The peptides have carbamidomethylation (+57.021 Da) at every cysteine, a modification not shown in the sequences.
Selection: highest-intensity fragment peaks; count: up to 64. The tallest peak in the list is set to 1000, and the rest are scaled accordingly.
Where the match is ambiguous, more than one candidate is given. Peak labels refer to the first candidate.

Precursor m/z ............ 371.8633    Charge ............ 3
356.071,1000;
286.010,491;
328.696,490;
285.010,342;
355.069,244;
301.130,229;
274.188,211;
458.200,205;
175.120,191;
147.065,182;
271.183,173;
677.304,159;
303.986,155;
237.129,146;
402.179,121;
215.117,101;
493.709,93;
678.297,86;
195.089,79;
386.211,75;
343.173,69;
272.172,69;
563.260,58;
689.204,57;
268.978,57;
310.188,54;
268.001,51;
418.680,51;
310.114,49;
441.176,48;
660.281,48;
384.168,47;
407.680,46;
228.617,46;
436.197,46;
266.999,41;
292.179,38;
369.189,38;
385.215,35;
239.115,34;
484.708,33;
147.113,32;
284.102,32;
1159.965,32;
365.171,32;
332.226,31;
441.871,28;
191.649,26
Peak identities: y1 175.120, y2 272.172, y4++ 271.183, y5++ 328.696, y6++ 386.211, b3 343.173, b4 458.200, b6++ 365.171, b4-NH3 441.176
Match: RADDDRIPR
Estimated confidence: very high, 99%
Modifications: none | Molecular formula: C44H76N18O16 | Share of listed intensity explained: 23% | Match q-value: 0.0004 | Protein: Eukaryotic translation initiation factor 3 subunit A (EIF3A, A0AAA9S6A7) | Position in protein: 1130-1138 | Neutral mass: 1112.568 Da | Order not shown by the fragments: R1-D3

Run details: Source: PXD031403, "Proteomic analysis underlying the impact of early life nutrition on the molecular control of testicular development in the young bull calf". The sample was sourced from Bos taurus. Sample conditions: material: testes parenchyma. The protease used was trypsin. The instrument in this experiment was Q Exactive; ions were fragmented by HCD.